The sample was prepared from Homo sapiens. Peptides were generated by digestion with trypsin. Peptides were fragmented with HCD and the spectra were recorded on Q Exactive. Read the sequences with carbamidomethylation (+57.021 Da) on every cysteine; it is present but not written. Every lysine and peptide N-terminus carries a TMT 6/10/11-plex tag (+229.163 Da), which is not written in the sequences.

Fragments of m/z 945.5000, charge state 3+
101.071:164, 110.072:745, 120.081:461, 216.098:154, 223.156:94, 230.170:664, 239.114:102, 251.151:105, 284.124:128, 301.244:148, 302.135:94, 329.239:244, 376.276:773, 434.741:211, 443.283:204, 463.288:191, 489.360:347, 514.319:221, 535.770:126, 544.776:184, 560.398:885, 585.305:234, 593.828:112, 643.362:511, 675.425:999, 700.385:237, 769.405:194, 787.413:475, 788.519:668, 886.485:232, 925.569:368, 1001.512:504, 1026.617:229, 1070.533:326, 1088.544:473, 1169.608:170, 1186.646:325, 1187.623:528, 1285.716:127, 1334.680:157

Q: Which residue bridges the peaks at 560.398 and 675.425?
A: Observed difference: 115.027. Matching residue: aspartate (D). Residue mass: 115.027.

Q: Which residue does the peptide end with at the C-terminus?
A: Lysine, i.e. K.

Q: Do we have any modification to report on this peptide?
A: No modifications to list.

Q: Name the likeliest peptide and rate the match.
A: VNAEGSVDSVFSQVCTHLDALK
Assignment confidence: 99%

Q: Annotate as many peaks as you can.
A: y1 +K = 376.276; y2 +L = 489.360; y3 +A = 560.398; y4 +D = 675.425; y6 +HL = 925.569; y6 2+ = 463.288; y7 +T = 1026.617; y8 +C = 1186.646; y8 2+ = 593.828; y9 +V = 1285.716; b1 +V = 329.239; b2 +N = 443.283; b3 +A = 514.319; b4 +E = 643.362; b5 +G = 700.385; b6 +S = 787.413; b7 +V = 886.485; b8 +D = 1001.512; b9 +S = 1088.544; b10 +V = 1187.623; b11 +F = 1334.680; b6-H2O = 769.405; b9-H2O = 1070.533; b10-H2O = 1169.608; a1 = 301.244; internal-SQ = 216.098; internal-HL-CO = 223.156; internal-TH = 239.114; internal-HL = 251.151; internal-SVD-H2O = 284.124; internal-SVD = 302.135; Imm-Q = 101.071; Imm-H = 110.072; Imm-F = 120.081; cleaved tag = 230.170